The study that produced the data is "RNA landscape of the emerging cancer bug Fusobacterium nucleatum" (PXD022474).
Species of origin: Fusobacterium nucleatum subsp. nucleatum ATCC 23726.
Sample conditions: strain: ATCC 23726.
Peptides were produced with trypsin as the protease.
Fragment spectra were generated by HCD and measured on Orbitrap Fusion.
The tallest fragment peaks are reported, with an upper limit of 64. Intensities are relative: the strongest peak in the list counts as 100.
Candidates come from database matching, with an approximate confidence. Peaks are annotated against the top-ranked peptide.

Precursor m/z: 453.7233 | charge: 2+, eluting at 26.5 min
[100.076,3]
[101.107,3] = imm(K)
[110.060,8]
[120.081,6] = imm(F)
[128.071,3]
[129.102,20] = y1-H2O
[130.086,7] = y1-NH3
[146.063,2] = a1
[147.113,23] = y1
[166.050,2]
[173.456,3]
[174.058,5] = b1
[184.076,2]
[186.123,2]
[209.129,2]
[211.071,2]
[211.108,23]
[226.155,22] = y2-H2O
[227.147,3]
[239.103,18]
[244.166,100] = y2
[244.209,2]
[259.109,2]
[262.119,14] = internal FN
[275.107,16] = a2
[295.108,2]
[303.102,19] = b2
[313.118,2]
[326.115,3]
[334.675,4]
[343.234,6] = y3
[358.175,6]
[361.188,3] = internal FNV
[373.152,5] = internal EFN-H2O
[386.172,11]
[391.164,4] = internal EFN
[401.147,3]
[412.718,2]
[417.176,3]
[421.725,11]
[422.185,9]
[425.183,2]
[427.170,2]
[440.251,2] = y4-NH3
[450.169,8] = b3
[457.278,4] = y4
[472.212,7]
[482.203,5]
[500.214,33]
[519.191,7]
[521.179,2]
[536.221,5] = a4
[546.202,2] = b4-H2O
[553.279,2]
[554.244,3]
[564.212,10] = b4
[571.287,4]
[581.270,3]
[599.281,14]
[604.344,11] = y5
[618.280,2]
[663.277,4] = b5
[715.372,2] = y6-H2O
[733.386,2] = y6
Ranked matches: {"(+42.01)-MEFNVPK": "99%"}
PTMs: acetylation on the N-terminus; Molecular formula: C41H63N9O12S; Theoretical neutral mass: 905.4317 Da; Precursor error: +0.4 ppm; Bond coverage: 6 of 6; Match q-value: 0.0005; Source protein: Acyl-CoA dehydrogenase, C-terminal domain protein (bcd2, D5RDU9); Precursor neutral mass: 905.432 Da; Order not fixed by the main ion series: none